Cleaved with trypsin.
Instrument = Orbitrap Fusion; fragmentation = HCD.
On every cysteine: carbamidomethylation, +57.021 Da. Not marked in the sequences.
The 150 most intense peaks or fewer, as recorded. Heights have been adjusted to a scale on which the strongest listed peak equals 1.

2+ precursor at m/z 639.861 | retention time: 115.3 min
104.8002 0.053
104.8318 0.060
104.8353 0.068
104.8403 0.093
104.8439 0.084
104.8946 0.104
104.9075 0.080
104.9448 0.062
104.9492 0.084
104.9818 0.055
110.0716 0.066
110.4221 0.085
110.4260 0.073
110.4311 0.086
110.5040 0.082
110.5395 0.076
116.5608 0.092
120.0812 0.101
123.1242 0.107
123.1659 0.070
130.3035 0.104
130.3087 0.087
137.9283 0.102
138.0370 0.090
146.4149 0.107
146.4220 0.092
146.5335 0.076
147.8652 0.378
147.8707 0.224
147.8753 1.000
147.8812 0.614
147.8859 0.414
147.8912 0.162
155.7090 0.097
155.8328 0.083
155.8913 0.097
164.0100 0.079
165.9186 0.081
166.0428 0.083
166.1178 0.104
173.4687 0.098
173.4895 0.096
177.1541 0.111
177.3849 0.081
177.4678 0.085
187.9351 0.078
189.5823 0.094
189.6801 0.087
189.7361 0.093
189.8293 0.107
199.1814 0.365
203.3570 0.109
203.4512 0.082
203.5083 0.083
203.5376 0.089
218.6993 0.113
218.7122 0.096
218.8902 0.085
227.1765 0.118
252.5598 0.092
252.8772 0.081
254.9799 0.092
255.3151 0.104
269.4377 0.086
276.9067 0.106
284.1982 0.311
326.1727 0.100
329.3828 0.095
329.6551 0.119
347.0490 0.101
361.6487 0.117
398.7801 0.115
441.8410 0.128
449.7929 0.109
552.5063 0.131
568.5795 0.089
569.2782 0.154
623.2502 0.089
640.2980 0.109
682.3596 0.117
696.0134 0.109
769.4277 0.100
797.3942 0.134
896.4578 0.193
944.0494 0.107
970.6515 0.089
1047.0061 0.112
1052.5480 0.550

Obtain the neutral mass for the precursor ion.
Take the m/z, subtract 1.00728, multiply what remains by 2, and you get 1277.707 Da.

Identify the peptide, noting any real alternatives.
{"ILGVVDIGMFSK": 0.99}

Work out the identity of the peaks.
| m/z | ion |
|---|---|
| 120.0812 | imm. F |
| 199.1814 | a2 |
| 227.1765 | b2 |
| 284.1982 | b3 |
| 569.2782 | y5 |
| 682.3596 | y6 |
| 797.3942 | y7 |
| 896.4578 | y8 |
| 1052.5480 | y10 |

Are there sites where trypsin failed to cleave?
Zero missed sites.

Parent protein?
Magnesium transporter MgtE, putative (DVUA0006, Q72WT3), residues 118 to 129.

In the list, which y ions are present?
y5, y6, y7, y8 and y10.

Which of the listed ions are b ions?
b2 and b3.